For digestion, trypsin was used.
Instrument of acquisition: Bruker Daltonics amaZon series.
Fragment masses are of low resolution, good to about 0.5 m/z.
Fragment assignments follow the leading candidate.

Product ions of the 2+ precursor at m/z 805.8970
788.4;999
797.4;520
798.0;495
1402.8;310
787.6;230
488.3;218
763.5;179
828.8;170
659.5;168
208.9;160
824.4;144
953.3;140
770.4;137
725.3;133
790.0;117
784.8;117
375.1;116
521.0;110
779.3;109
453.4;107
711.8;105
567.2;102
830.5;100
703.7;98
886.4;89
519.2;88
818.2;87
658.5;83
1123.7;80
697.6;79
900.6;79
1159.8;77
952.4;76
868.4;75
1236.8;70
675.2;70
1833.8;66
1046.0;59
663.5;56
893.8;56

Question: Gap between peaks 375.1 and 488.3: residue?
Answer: Here the gap is 113.2, a match for leucine or isoleucine (L/I) with its residue mass of 113.1.

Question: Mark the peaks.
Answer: 375.1: y3 +LSR, 488.3: y4 +I, 658.5: y6 +GI, 787.6: y7 +E, 886.4: y8 +V, 1402.8: y13, 208.9: b2 +AH, 453.4: b4 +DE, 567.2: b5 +N, 725.3: b7 +GT, 824.4: b8 +V, 953.3: b9 +E, 1123.7: b11 +GI, 1236.8: b12 +I, 675.2: b13++ +L, 868.4: y8-H2O, 770.4: y14++ or y7-NH3, 797.4: precursor-H2O++

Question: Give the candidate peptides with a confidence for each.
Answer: AHDENGTVEGIILSR
ID confidence: near certain, 99%

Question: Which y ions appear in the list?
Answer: y3, y4, y6, y7, y8 and y13.